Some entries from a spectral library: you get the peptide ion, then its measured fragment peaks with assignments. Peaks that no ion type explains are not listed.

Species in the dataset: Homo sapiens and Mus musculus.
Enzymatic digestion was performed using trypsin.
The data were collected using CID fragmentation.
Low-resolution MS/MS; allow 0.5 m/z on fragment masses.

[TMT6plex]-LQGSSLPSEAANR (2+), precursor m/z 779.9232
431.12,34% y_4;
431.95,10% y_4 iso1;
443.39,10% a_2;
471.33,22% b_2;
516.31,64% y_10++;
587.41,29% a_4;
597.27,18% b_4-H2O;
615.38,100% b_4;
684.28,13% b_5-H2O;
702.25,17% b_5;
703.28,10% b_5 iso1;
727.27,10% y_7-NH3;
744.30,60% y_7;
797.59,13% b_6-H2O;
815.29,35% b_6;
857.39,14% y_8;
944.36,19% y_9;
971.51,29% a_8;
1088.41,32% y_11;
1089.29,10% y_11 iso1;
1128.70,22% b_9;
1199.44,19% b_10 or y_12-NH3;
1216.54,47% y_12;
1217.35,11% y_12 iso1;
1384.41,14% b_12;
1385.38,12% b_12 iso1
Estimated confidence: 99%

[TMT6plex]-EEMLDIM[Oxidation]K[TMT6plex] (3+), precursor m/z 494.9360
262.10,18% y_2++;
318.70,40% y_3++;
376.13,70% y_1 or y_4++;
432.67,3% y_5++;
480.71,100% b_6++;
488.92,57% precursor-H2O+++;
523.18,90% y_2;
524.37,13% y_2 iso1;
545.27,28% b_7-H2O++;
554.20,56% b_7++;
619.24,9% b_3;
620.20,4% b_3 iso1;
732.35,17% b_4;
733.55,4% b_4 iso1;
847.39,55% b_5;
848.47,14% b_5 iso1;
960.42,14% b_6;
961.37,3% b_6 iso1
Estimated confidence: 99%

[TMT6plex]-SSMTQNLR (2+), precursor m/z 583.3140
175.18,6% y_1;
317.17,11% b_1;
404.08,8% b_2;
535.09,20% b_3;
574.51,100% precursor-H2O++;
618.30,4% b_4-H2O;
631.41,5% y_5;
636.32,20% b_4;
762.29,4% y_6;
849.30,15% y_7;
850.12,5% y_7 iso1;
861.41,4% b_6-NH3;
878.49,31% b_6;
879.66,7% b_6 iso1;
973.45,4% b_7-H2O;
991.39,22% b_7;
992.35,10% b_7 iso1
Estimated confidence: 99%

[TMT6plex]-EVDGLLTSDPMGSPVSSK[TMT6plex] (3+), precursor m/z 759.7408
373.54,31% y_5++;
376.17,27% y_1;
417.28,7% y_6++;
463.23,10% y_2;
550.66,70% y_9-H2O++ or y_3;
559.94,90% y_9++;
571.18,7% b_9-H2O++;
617.25,12% y_10++;
660.96,8% y_11++;
722.85,22% b_12++;
743.20,26% b_5;
746.44,100% y_5;
747.48,27% y_5 iso1;
766.46,20% b_13++;
833.38,14% y_6;
855.34,15% b_15-H2O++;
856.39,35% b_6;
857.22,12% b_6 iso1;
864.51,41% b_15++;
890.48,20% y_7;
908.15,14% b_16++;
957.45,13% b_7;
1044.39,10% b_8;
1118.52,23% y_9;
1119.55,9% y_9 iso1;
1159.44,58% b_9;
1160.39,27% b_9 iso1;
1387.59,8% b_11
Estimated confidence: 99%

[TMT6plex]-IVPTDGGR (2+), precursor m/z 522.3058
158.09,4% y_1-NH3;
175.11,7% y_1;
272.06,5% y_3-NH3;
289.10,100% y_3;
315.24,9% a_1;
343.19,26% b_1;
442.21,43% b_2;
443.24,5% b_2 iso1;
513.45,21% precursor-H2O++;
602.27,25% y_6;
701.32,21% y_7;
702.39,5% y_7 iso1;
869.50,8% b_7
Estimated confidence: 99%